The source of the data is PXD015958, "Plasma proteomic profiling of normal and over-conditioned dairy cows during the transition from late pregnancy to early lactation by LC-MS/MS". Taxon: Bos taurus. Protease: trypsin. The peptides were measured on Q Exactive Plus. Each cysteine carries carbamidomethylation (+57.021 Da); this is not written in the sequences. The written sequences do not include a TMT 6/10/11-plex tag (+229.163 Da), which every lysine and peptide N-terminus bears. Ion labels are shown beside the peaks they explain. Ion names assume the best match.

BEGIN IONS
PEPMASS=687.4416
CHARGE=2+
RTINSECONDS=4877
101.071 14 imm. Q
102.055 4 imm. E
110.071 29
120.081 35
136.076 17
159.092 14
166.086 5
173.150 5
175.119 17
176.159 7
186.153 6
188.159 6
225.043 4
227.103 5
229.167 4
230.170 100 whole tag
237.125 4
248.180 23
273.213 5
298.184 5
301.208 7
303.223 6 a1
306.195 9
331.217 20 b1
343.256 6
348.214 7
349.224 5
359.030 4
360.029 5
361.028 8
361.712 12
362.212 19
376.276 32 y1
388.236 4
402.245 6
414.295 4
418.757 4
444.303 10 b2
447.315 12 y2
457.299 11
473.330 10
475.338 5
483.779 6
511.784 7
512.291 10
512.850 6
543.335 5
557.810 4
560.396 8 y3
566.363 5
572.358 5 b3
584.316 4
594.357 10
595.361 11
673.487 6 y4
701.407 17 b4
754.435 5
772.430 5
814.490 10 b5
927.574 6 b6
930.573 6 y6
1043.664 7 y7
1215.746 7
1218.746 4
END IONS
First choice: TIQELLAK
Chance of being right: 99%
PTMs: only the fixed ones | Calculated mass: 1372.8695 Da | Share of listed intensity explained: 39% | Termini: one end was not made by the enzyme